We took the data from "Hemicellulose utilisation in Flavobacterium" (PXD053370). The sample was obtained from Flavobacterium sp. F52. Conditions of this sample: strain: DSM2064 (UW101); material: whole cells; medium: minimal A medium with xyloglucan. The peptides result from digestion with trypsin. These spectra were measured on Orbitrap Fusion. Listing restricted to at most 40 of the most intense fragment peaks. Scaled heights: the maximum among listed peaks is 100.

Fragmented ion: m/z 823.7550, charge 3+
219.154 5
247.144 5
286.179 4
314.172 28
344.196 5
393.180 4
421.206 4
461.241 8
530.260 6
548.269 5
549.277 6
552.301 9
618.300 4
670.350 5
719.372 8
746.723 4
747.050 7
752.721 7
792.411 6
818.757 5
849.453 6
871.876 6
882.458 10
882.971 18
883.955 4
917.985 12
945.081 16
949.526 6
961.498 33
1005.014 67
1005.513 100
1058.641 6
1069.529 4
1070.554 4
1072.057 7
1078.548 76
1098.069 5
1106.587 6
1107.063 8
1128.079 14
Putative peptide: DVVFSSAVNIVEIWDKDLYEK [good, 90%]
Modifications: none; Chemical formula: C114H173N25O36; Precursor mass error: -1.8 ppm; Intensity explained: 73%; Order taken from the database: D1-V2, V8-I10, V11-D17, L18-K21
Labelled peaks: 552.30: y4; 719.37: y11++; 882.46: y14++; 917.99: y15++; 961.50: y16++; 1005.01: y17++; 1078.55: y18++; 1128.08: y19++; 314.17: b3; 461.24: b4; 548.27: b5; 421.21: y3-H2O; 1069.53: y18-H2O++; 530.26: b5-H2O; 286.18: a3; 247.14: int VF; 393.18: int FSSA; 1005.51: y17++ isotope